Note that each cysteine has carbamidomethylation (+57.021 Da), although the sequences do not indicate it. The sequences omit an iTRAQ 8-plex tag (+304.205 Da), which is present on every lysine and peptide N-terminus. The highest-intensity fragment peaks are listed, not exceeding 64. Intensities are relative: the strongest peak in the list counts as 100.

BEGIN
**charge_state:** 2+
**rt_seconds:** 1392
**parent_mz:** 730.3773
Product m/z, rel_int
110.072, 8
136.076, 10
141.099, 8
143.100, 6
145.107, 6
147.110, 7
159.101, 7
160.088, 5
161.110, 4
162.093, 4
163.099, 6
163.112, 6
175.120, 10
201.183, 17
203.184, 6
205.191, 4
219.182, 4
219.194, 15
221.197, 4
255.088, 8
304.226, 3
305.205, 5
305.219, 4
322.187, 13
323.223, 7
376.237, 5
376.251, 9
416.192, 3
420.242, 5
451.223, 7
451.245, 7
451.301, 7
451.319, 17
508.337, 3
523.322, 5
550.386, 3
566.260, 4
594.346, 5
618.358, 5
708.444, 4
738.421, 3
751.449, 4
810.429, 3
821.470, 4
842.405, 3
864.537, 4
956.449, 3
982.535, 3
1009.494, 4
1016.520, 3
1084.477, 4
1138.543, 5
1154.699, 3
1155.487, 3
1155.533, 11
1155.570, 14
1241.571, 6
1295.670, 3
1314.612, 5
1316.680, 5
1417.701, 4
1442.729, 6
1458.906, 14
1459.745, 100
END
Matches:
1) AQNLYDEFR (high, 90%)
PTMs: only the fixed ones
Chemical formula: C58[13C]7H98N17[15N]O20
Intensity explained: 34%
Bonds covered: 7 of 8
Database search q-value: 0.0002
Fragment assignments: precursor = 1459.75 | y2 = 322.19 | y1 = 175.12 | imm Y = 136.08 | b1 = 376.25 | y3 = 451.22 | b3 = 618.36 | y4 = 566.26 | y7 = 956.45 | y6 = 842.41

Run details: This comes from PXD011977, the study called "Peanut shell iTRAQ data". Biological source: Arachis hypogaea. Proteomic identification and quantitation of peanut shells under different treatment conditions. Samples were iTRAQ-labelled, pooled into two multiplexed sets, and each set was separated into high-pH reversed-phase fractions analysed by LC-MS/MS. Sample details: run type: fraction series; material: shell; extract: high-pH reversed-phase peptide fraction; itraq channels: mixed treatment conditions. Enzyme used for proteolysis: trypsin. Acquisition was done on TripleTOF 5600.